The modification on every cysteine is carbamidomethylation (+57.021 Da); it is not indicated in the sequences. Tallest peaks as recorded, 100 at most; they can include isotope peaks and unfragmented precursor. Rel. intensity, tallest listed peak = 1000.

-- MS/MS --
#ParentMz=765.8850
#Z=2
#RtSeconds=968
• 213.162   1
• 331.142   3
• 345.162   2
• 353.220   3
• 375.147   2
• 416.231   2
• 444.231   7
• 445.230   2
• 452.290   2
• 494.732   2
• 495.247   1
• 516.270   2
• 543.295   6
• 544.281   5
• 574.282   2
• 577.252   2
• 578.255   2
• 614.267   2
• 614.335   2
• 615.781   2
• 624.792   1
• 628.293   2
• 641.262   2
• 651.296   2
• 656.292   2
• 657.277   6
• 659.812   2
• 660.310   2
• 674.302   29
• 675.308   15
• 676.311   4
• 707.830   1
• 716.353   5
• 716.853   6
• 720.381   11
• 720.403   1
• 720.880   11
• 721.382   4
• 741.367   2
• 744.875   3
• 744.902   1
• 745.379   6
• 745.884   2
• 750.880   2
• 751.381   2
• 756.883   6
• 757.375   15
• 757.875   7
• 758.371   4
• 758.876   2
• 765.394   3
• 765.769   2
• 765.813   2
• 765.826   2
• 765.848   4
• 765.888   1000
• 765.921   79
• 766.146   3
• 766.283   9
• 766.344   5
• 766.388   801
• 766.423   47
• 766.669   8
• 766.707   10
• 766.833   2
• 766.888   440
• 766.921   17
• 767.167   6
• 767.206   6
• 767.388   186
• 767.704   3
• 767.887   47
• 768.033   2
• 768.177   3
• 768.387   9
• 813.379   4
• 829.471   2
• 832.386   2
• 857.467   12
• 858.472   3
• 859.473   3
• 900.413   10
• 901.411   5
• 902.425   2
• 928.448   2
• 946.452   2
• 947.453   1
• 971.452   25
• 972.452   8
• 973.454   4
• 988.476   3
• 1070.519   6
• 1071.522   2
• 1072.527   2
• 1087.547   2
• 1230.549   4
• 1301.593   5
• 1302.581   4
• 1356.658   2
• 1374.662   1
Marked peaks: 577.252 = y5+, 674.302 = y6+, 988.476 = y9+, 1087.547 = y10+, 544.281 = y10++, 659.812 = y12++, 716.353 = y13++, 213.162 = b2+, 444.231 = b4+, 543.295 = b5+, 614.335 = b6+, 857.467 = b8+, 1356.658 = b13+, 375.147 = y3-NH3+, 657.277 = y6-NH3+, 813.379 = y7-NH3+, 900.413 = y8-NH3+, 971.452 = y9-NH3+, 1070.519 = y10-NH3+, 1230.549 = y11-NH3+, 615.781 = y11-NH3++, 1301.593 = y12-NH3+, 651.296 = y12-NH3++, 707.830 = y13-NH3++, 416.231 = a4+, 829.471 = a8+, 756.883 = precursor-H2O++, 757.375 = precursor-NH3++, 765.888 = precursor++, 331.142 = internal ACV, 345.162 = internal LAC, 660.310 = y12++ iso1, 675.308 = y6+ iso1, 676.311 = y6+ iso2, 716.853 = y13++ iso1, 757.875 = precursor-NH3++ iso1, 758.371 = precursor-NH3++ iso2, 758.876 = precursor-NH3++ iso3, 858.472 = b8+ iso1, 859.473 = b8+ iso2, 901.411 = y8-NH3+ iso1, 972.452 = y9-NH3+ iso1, 973.454 = y9-NH3+ iso2, 1071.522 = y10-NH3+ iso1, 1072.527 = y10-NH3+ iso2
Best hit: VLACVASRPGQCGR [0.99]
Theoretical neutral mass: 1529.7555 Da; Precursor mass error: -0.0 ppm; Bond coverage: 8 of 13; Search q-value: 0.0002; Neutral mass: 1529.755 Da; Order not fixed by the main ion series: A3-C4, S7-R8, G10-G13

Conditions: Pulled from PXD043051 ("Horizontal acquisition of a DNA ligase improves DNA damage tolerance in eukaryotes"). The sample was taken from Adineta vaga. The sample: material: whole animal soluble protein extract. Peptides were produced with trypsin as the protease. The mass spectrometer was timsTOF Pro.